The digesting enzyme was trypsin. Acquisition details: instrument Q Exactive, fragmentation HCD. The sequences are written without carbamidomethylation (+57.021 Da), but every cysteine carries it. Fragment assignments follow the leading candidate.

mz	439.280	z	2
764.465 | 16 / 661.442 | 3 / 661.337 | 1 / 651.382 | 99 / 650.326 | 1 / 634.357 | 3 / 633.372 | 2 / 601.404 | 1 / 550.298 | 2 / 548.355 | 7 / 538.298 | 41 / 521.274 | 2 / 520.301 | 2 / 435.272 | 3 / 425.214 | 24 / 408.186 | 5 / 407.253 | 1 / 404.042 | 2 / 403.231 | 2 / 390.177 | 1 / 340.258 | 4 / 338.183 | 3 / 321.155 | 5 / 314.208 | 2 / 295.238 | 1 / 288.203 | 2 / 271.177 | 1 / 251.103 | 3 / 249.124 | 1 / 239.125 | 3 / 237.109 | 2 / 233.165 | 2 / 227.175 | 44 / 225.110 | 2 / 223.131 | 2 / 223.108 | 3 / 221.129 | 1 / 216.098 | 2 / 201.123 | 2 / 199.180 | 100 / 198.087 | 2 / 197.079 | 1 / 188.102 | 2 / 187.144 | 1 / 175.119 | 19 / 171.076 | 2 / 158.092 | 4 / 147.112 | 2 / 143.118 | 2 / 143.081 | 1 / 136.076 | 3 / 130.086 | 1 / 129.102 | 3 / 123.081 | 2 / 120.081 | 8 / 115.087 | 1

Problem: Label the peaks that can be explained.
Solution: y1 (175.119), y2 (338.183), y3 (425.214), y4 (538.298), y5 (651.382), y6 (764.465), b2 (227.175), b3 (340.258), y1-NH3 (158.092), y2-NH3 (321.155), y3-NH3 (408.186), y4-NH3 (521.274), y5-H2O (633.372), y5-NH3 (634.357), a2 (199.180), internal LS (201.123), internal SY-CO (223.108), internal SY (251.103), internal LLS (314.208), imm. Y (136.076)

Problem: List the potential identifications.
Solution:
* LLLLSYR (0.99)

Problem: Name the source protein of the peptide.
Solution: tRNA (32-2'-O)-methyltransferase regulator THADA (Thada, A8C756), residues 943 to 949.

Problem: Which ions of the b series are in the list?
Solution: b2 and b3.

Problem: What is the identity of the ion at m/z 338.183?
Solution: m/z: 338.183 | Ion: y2 | Description: the last 2 residues (YR), charge 1+